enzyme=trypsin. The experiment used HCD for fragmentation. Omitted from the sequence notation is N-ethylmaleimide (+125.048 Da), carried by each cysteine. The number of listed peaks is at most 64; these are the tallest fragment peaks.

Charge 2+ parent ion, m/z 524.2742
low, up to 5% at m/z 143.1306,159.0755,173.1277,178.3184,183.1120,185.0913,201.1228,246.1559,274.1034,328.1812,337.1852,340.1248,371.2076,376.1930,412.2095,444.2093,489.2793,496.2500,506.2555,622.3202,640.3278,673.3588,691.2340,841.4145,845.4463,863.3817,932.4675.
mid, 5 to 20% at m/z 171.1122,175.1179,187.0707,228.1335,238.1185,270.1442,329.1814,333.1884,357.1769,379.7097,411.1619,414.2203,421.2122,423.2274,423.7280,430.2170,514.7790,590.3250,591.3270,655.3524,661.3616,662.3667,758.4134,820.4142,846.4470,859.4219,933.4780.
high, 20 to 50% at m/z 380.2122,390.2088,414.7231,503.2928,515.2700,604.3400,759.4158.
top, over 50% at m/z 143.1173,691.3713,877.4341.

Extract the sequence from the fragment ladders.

Precursor m/z = 524.2742, charge = 2+, neutral mass = 1046.534 Da.

y series, C-terminal end first, starting from the mass of water plus a proton (19.018):
y1 175.1179: +156.1001 = R
y2 246.1559: +71.0380 = A
y3 333.1884: +87.0325 = S
y4 390.2088: +57.0204 = G
y5 503.2928: +113.0840 = L/I
y6 604.3400: +101.0472 = T
y7 691.3713: +87.0313 = S
y8 820.4142: +129.0429 = E
y9 877.4341: +57.0199 = G
From the final y ion to the full peptide (MH+): 170.11 = maybe A + V, or G + L/I; order not shown

Beginning at a proton (1.007), read the b ions from the N-terminus:
b2 171.1122: +170.1049 = maybe A + V, or G + L/I; order not shown
b3 228.1335: +57.0213 = G
b4 357.1769: +129.0434 = E
b5 444.2093: +87.0324 = S

What the steps support is {170.1049}GESTLGSAR; they leave the rest open. L stands for leucine or isoleucine, which have the same mass.

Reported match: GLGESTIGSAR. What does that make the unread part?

The gap of 170.1049 is GL, calculated 170.106.
Its calculated mass is 1046.536 Da, and the precursor gives 1046.534.

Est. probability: 99%
Identified fragments: {"877.4341": "y9", "691.3713": "y7", "143.1173": "a2", "390.2088": "y4", "515.2700": "prec-H2O++", "604.3400": "y6", "503.2928": "y5", "171.1122": "b2", "187.0707": "int. GE", "228.1335": "b3", "820.4142": "y8", "329.1814": "a4", "357.1769": "b4", "430.2170": "y9-H2O++", "859.4219": "y9-H2O", "333.1884": "y3", "175.1179": "y1", "274.1034": "int. GES", "159.0755": "int. SA", "246.1559": "y2", "640.3278": "b7-H2O", "673.3588": "y7-H2O", "337.1852": "y7-H2O++", "444.2093": "b5"}
Likely also present: LSSPATLNSR, 2+, precursor 523.28. Ions: b2 201.1228, y3 376.1930, y4 489.2793, y5 590.3250, y6 661.3616, y7 758.4134, y8 845.4463